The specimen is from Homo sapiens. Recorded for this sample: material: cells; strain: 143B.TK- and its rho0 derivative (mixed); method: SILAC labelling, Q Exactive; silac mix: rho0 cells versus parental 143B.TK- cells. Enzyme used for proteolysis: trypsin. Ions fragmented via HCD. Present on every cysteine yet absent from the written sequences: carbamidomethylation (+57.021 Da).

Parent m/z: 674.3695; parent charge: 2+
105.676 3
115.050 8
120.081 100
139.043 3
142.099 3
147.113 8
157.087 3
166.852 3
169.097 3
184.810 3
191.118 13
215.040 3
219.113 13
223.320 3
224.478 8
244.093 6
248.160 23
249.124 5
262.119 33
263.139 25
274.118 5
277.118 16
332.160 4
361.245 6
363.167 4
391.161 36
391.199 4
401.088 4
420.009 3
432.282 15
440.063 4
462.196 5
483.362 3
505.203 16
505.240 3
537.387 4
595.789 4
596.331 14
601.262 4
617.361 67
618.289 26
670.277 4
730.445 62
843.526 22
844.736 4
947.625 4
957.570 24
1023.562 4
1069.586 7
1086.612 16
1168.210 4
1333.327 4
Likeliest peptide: [+43.0058]-AFENLLGQALTK
Conf.: 99%
Formula: C60H98N16O19
Calculated mass: 1346.7194 Da
Error: +3.7 ppm
Cleavages seen: 10 of 11
Residues whose order the peaks leave open: G7-Q8
Fragment annotation:
105.676 3 ?
115.050 8 b1
120.081 100 imm(F)
139.043 3 ?
142.099 3 ?
147.113 8 y1
157.087 3 ?
166.852 3 ?
169.097 3 ?
184.810 3 ?
191.118 13 ?
215.040 3 ?
219.113 13 ?
223.320 3 ?
224.478 8 ?
244.093 6 int. EN
248.160 23 y2
249.124 5 int. FE-CO
262.119 33 b2
263.139 25 ?
274.118 5 ?
277.118 16 int. FE
332.160 4 ?
361.245 6 y3
363.167 4 a3
391.161 36 b3
391.199 4 ?
401.088 4 ?
420.009 3 ?
432.282 15 y4
440.063 4 ?
462.196 5 ?
483.362 3 ?
505.203 16 b4
505.240 3 ?
537.387 4 ?
595.789 4 ?
596.331 14 ?
601.262 4 b5-NH3
617.361 67 y6
618.289 26 b5
670.277 4 ?
730.445 62 y7
843.526 22 y8
844.736 4 ?
947.625 4 ?
957.570 24 y9
1023.562 4 ?
1069.586 7 y10-NH3
1086.612 16 y10
1168.210 4 ?
1333.327 4 ?